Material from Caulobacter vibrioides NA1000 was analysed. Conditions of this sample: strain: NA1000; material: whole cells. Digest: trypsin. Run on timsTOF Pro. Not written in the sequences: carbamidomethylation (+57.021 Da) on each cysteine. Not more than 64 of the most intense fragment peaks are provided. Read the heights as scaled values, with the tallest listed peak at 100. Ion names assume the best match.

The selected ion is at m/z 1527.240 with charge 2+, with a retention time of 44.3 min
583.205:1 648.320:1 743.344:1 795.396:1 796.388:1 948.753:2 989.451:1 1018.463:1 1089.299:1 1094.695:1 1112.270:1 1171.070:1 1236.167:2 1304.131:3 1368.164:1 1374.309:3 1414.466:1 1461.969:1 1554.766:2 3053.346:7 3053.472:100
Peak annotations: 648.320 is y6; 795.396 is y7 +F; 1554.766 is y14; 989.451 is b9; 743.344 is b7-H2O; 3053.472 is precursor
Best match: ATFQPTDEVGAPVGEPVTVAEYFGVSEEK, low
Observed mass: 3052.465 Da